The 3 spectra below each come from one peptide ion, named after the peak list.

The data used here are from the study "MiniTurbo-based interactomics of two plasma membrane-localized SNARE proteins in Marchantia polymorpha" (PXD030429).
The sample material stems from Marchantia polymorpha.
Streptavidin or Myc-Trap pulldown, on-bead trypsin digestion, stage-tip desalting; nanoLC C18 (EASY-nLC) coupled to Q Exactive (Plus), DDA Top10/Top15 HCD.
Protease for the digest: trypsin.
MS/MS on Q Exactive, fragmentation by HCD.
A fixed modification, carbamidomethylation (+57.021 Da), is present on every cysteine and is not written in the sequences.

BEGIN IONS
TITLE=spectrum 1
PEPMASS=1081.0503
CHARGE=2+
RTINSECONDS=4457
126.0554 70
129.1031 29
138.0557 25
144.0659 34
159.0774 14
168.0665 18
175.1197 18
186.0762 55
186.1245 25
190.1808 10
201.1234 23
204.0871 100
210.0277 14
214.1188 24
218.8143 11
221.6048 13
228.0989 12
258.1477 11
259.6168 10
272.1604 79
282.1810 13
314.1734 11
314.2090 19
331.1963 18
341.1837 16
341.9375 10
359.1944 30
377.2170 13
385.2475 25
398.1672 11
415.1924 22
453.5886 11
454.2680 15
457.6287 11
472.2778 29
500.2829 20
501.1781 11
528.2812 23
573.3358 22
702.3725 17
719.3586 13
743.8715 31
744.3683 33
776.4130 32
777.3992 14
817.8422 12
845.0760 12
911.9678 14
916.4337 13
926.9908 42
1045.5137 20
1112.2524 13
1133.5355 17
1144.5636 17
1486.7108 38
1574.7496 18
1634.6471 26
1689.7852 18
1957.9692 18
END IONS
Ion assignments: 175.1197 y1, 377.2170 y3, 573.3358 y5, 702.3725 y6, 1045.5137 y9, 1144.5636 y10, 1486.7108 y14, 743.8715 y14++, 159.0774 b2, 272.1604 b3, 385.2475 b4, 472.2778 b5, 926.9908 y18-H2O++, 454.2680 b5-H2O, 138.0557 oxonium HexNAc fragment, 144.0659 oxonium HexNAc fragment, 168.0665 oxonium HexNAc-2H2O, 186.0762 oxonium HexNAc-H2O, 204.0871 oxonium HexNAc, 1957.9692 Y0, 201.1234 int(LS), 314.2090 int(ILS), 744.3683 y14++ isotope
Match: SAILSPSSAVDEVEPVTTR with O-linked sugar of composition HexNAc1 (+203.079 Da); the site is not settled
How sure: 90%

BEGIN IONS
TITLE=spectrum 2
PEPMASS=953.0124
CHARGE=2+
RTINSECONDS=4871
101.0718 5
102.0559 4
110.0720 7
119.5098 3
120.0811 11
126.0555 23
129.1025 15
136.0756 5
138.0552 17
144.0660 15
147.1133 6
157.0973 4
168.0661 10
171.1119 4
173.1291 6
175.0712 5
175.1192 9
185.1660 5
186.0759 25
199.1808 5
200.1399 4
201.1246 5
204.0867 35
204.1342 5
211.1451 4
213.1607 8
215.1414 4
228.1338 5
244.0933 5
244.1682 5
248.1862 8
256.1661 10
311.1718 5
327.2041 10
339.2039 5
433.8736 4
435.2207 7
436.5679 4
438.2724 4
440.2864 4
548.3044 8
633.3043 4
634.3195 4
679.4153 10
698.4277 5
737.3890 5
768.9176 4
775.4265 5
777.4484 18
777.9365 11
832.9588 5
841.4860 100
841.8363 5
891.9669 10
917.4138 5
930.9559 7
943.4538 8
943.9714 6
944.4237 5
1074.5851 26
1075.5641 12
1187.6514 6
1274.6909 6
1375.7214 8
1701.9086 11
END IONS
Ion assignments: 147.1133 y1, 204.1342 y2, 435.2207 y5, 548.3044 y6, 775.4265 y8, 1074.5851 y11, 1187.6514 y12, 1274.6909 y13, 1375.7214 y14, 157.0973 b2, 256.1661 b3, 327.2041 b4, 129.1025 a2, 138.0552 oxonium HexNAc fragment, 144.0660 oxonium HexNAc fragment, 168.0661 oxonium HexNAc-2H2O, 186.0759 oxonium HexNAc-H2O, 204.0867 oxonium HexNAc, 1701.9086 Y0, 228.1338 int(GVA), 102.0559 imm. E
Match: VGVATSIGLENIIGSSGK + O-linked sugar of composition HexNAc1 (+203.079 Da) (site open)
How sure: 90%

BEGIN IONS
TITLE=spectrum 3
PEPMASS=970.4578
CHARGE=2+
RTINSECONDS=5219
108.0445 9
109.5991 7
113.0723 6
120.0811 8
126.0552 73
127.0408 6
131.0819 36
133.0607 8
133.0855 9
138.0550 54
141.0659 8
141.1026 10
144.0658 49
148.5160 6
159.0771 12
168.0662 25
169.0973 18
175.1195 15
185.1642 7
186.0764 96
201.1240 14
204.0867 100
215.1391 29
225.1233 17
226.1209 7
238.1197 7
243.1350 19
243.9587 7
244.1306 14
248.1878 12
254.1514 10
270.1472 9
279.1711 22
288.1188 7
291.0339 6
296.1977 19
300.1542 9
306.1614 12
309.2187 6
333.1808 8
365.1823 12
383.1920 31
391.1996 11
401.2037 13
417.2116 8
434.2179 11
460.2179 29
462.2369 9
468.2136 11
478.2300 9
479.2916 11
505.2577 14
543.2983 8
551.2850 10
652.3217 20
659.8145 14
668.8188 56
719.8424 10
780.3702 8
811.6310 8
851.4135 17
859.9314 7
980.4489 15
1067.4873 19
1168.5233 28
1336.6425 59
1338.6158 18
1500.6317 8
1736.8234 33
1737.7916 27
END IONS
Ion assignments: 175.1195 y1, 306.1614 y2, 434.2179 y3, 505.2577 y4, 652.3217 y5, 780.3702 y6, 851.4135 y7, 980.4489 y8, 1067.4873 y9, 1168.5233 y10, 1336.6425 y12, 668.8188 y12++, 243.1350 b2, 300.1542 b3, 401.2037 b4, 659.8145 y12-H2O++, 225.1233 b2-H2O, 383.1920 b4-H2O, 551.2850 b6-H2O, 215.1391 a2, 138.0550 oxonium HexNAc fragment, 144.0658 oxonium HexNAc fragment, 168.0662 oxonium HexNAc-2H2O, 186.0764 oxonium HexNAc-H2O, 204.0867 oxonium HexNAc, 1736.8234 Y0, 131.0819 int(GT-CO), 141.0659 int(GT-H2O), 141.1026 int(PA-CO), 159.0771 int(GT), 169.0973 int(PA), 270.1472 int(TPA), 288.1188 int(SEA), 120.0811 imm. F
Match: ELGTPATSEAQFAQMR with O-linked sugar of composition HexNAc1 (+203.079 Da) (unlocalised)
How sure: 90%